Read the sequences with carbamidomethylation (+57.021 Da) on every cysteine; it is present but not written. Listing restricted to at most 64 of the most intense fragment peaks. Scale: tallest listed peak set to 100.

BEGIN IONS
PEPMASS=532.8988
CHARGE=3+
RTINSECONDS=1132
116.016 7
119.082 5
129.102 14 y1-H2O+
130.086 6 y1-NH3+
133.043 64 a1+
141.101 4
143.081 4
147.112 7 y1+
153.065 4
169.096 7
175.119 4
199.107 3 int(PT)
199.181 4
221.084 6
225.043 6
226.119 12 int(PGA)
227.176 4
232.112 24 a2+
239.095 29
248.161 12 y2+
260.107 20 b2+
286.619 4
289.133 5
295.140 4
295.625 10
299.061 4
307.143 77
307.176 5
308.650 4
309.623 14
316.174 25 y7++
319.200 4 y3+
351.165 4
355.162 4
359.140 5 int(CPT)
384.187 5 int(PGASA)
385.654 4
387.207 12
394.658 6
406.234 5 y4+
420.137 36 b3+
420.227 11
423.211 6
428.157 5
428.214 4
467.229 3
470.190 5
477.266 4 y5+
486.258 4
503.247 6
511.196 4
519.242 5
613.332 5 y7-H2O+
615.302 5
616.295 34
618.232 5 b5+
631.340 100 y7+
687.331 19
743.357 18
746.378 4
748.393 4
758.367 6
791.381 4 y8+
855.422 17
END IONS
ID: CVCPTSTCPGASATK [0.99]
Theoretical neutral mass: 1595.6742 Da
Explained intensity: 47%
Bond coverage: 10 of 14
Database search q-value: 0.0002
Order taken from the database: C1-V2, P4-T5, S6-T7, P9-G10
Probable second peptide in the scan: KEDLEQPAAPQEDK (3+), giving b4+ 486.26, y4+ 519.24, b5+ 615.30, y5+ 616.30, y6+ 687.33, b6+ 743.36, y7+ 758.37, y8+ 855.42

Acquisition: Organism(s): Canis lupus familiaris. The sample: strain: MDCK; material: small extracellular vesicles (100,000 g pellet) from conditioned medium; medium: culture medium without fetal bovine serum. The digest was prepared with trypsin. Acquired on Q Exactive.